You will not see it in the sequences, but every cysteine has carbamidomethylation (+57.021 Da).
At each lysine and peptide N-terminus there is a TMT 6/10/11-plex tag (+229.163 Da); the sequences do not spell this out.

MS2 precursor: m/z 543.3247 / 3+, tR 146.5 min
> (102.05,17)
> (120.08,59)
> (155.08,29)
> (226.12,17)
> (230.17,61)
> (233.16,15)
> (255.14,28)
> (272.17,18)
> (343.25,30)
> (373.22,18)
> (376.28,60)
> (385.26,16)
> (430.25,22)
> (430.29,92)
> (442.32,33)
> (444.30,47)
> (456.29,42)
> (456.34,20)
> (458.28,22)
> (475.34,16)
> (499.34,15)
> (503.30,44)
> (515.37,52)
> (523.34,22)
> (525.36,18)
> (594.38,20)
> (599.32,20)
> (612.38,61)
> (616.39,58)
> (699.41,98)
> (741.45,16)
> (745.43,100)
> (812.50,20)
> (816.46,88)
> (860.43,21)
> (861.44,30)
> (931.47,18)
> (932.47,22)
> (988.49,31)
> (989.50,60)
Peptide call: SSVLEALSGVALPR (confidence 99%)
Molecular formula: C69[13C]4H127N18[15N]O22
Monoisotopic mass: 1626.9508 Da
Precursor mass error: +0.9 ppm
Intensity explained: 44%
Backbone bonds with an ion: 9 of 13
Taxon: Felis catus
Order taken from the database: S1-V3, G9-V10, P13-R14
Fragment annotation:
272.17 → y2
385.26 → y3
456.29 → y4
612.38 → y6
699.41 → y7
812.50 → y8
503.30 → b3
616.39 → b4
745.43 → b5
816.46 → b6
255.14 → y2-NH3
102.05 → imm E
230.17 → intact tag

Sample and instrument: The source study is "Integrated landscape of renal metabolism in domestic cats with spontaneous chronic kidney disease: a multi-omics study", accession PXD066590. Sampled organism(s): Felis catus. Sample details: material: kidney cortex. Digestion enzyme: trypsin. Run on Orbitrap Fusion Lumos.